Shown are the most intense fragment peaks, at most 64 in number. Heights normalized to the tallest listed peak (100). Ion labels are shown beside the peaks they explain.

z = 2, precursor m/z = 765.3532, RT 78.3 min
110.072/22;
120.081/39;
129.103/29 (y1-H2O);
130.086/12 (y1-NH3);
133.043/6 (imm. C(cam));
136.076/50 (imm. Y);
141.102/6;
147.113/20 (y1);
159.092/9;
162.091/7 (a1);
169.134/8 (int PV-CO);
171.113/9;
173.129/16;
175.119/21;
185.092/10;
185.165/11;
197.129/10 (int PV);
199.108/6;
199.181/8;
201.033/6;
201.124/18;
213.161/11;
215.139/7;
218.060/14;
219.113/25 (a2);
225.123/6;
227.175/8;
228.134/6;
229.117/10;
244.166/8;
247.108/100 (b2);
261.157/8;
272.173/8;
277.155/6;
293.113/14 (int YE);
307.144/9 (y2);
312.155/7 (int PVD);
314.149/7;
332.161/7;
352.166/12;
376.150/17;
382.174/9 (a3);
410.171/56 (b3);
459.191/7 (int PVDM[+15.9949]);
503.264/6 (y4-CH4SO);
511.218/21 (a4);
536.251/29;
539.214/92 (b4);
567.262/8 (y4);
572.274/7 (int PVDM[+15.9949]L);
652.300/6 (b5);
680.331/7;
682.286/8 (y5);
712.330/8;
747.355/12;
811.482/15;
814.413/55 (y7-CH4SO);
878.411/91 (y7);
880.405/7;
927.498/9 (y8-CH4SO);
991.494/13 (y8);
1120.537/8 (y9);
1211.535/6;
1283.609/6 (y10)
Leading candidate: [+26.0157]-YGYEIPVDM[+15.9949]LC[+57.0215]K
Chance of being right: 0.90
Close rivals: n/a
Monoisotopic mass: 1528.6942 Da; Precursor mass error: -1.5 ppm; Intensity explained: 64%; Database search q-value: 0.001; From protein: Proteasome subunit alpha type-6 (PSMA6, P60900); Position in protein: 105-116; Protein's organism: Homo sapiens; Precursor neutral mass: 1528.692 Da; Residues whose order the peaks leave open: Y1-G2, P6-V7, M9-L10

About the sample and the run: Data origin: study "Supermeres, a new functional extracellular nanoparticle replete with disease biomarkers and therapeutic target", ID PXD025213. The sample derives from Homo sapiens. The proteins had been digested by trypsin. Instrument used: Q Exactive Plus. Fragmentation used: HCD.